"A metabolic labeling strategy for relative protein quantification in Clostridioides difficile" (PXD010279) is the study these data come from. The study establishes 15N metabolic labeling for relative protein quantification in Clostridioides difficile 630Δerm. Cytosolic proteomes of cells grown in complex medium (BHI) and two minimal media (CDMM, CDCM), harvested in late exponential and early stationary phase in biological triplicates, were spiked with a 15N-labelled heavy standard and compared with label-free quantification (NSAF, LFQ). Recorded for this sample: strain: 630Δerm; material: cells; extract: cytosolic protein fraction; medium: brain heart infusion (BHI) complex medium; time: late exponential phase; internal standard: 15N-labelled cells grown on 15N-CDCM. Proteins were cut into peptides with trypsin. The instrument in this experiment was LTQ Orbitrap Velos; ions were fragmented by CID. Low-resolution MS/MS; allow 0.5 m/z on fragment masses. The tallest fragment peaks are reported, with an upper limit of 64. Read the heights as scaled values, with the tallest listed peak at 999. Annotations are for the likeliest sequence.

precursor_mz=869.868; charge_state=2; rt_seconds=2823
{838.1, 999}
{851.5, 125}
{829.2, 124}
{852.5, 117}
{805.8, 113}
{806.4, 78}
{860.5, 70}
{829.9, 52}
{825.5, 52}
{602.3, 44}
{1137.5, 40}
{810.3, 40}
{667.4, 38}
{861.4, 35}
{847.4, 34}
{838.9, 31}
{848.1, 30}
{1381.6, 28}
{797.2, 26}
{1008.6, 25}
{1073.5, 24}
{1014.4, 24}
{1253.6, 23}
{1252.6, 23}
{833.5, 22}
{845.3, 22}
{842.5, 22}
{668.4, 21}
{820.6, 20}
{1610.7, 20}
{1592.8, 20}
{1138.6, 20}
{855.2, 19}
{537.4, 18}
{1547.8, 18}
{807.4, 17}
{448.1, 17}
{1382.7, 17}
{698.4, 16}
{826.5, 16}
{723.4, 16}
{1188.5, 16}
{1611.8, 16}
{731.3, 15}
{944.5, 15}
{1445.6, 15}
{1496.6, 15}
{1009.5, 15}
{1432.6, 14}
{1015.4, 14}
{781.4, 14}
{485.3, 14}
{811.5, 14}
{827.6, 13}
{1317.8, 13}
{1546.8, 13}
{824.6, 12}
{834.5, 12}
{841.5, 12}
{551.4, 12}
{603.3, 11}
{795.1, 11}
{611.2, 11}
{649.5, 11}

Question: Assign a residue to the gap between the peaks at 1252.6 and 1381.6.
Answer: Peak-to-peak difference 129.0; matches glutamate (E), residue mass 129.0.

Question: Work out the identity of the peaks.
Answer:
* 805.8 = y_13++
* 602.3 = b_5
* 1137.5 = y_9
* 1381.6 = y_11
* 1008.6 = y_8
* 1252.6 = y_10
* 1610.7 = y_13
* 1138.6 = y_9 isotope
* 1382.7 = y_11 isotope
* 698.4 = y_6
* 1188.5 = b_9
* 1611.8 = y_13 isotope
* 1445.6 = b_12
* 1009.5 = y_8 isotope
* 551.4 = y_5
* 603.3 = b_5 isotope

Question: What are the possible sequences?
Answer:
* KNDEDEYM(ox)M(ox)SGLFK	99%

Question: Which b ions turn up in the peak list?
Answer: b5, b9 and b12.

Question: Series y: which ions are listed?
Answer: y5, y6, y8, y9, y10, y11 and y13.

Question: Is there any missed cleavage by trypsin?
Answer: 1, located after K1.

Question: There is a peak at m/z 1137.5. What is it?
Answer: Ion: y_9. m/z: 1137.5. Corresponds to the last 9 residues (EYMMSGLFK), charge 1+.